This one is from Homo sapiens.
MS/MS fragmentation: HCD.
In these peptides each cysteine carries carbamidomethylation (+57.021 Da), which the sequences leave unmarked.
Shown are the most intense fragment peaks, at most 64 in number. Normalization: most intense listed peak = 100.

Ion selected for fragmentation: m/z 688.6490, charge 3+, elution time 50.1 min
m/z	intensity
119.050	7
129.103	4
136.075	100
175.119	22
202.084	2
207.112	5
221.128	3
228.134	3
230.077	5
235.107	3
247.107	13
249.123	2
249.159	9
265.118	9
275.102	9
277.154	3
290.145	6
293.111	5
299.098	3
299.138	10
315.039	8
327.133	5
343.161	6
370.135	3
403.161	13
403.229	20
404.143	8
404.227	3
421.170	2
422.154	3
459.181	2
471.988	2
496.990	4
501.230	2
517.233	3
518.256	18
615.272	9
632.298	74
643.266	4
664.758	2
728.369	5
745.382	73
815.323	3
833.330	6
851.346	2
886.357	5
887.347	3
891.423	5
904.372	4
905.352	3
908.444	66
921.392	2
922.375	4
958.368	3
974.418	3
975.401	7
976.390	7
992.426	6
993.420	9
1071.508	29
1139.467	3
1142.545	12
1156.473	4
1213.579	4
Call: EYQLN[+0.9840]DSAAYYLNDLDR
Conf.: 65%
Lower-ranked matches: EYQLNDSAAYYLNDLDR as its M+1 isotope 15%; EYQ[+0.9840]LNDSAAYYLNDLDR 10%
Neutral mass: 2062.925 Da
Fragment assignments, assuming the first:
- 136.075: imm(Y)
- 632.298: y5+
- 745.382: y6+
- 908.444: y7+
- 1071.508: y8+
- 175.119: y1+
- 403.229: y3+
- 518.256: y4+
- 403.161: b3-H2O+
- 1142.545: y9+
- 299.138: int(YY-CO)
- 993.420: b9+
- 265.118: a2+
- 615.272: y5-NH3+
- 275.102: b2-H2O+
- 249.159: int(YL-CO)
- 404.143: b3-NH3+
- 975.401: b9-H2O+
- 976.390: b9-NH3+
- 290.145: y2+
- 343.161: int(LND)
- 833.330: b7-H2O+
- 327.133: int(YY)
- 207.112: int(AY-CO)
- 293.111: b2+
- 891.423: y7-NH3+
- 230.077: int(ND)
- 1156.473: b10+
- 904.372: b8-H2O+
- 1213.579: y10+
- 922.375: b8+
- 905.352: b8-NH3+
- 517.233: b4-NH3+
- 277.154: int(YL)
- 228.134: int(LN)
- 235.107: int(AY)
- 501.230: y4-NH3+
- 851.346: b7+
- 421.170: b3+
- 202.084: int(ND-CO)